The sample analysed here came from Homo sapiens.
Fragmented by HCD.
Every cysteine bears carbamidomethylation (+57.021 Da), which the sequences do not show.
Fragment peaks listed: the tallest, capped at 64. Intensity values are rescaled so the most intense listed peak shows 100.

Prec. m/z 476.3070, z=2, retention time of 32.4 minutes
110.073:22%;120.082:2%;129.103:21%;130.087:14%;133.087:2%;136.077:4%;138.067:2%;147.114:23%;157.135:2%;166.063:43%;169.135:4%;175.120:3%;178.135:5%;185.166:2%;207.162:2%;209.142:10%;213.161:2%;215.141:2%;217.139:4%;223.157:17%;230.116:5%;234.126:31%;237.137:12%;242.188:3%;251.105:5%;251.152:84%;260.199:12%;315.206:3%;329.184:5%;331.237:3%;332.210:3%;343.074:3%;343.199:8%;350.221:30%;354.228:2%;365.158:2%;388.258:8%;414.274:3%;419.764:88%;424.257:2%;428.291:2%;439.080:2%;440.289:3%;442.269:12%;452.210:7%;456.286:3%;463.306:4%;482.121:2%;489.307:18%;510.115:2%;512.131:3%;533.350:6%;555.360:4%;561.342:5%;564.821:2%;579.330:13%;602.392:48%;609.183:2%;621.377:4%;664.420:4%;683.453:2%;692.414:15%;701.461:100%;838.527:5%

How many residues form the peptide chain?
It contains 9 residues.

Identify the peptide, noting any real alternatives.
1) IHVITGALK: 0.99

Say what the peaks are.
| m/z | ion |
|---|---|
| 110.07 | imm. H |
| 129.10 | y1-H2O |
| 130.09 | y1-NH3 |
| 147.11 | y1 |
| 185.17 | int(VI-CO) |
| 209.14 | int(HV-CO) |
| 213.16 | int(VI) |
| 215.14 | int(IT) |
| 223.16 | a2 |
| 230.12 | int(TGA) |
| 237.14 | int(HV) |
| 242.19 | y2-H2O |
| 251.15 | b2 |
| 260.20 | y2 |
| 331.24 | y3 |
| 332.21 | b3-H2O |
| 343.20 | int(ITGA) |
| 350.22 | b3 |
| 388.26 | y4 |
| 419.76 | y8++ |
| 463.31 | b4 |
| 489.31 | y5 |
| 602.39 | y6 |
| 621.38 | b6 |
| 664.42 | a7 |
| 683.45 | y7-H2O |
| 692.41 | b7 |
| 701.46 | y7 |
| 838.53 | y8 |

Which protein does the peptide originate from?
Rho GTPase-activating protein 12 (ARHGAP12, Q8IWW6), residues 723 to 731.

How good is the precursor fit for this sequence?
The calculated m/z comes out at 476.3029, for an error of +8.6 ppm.

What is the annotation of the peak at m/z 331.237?
The ion observed at m/z 331.237 is y3. It represents the last 3 residues (ALK), charge 1+.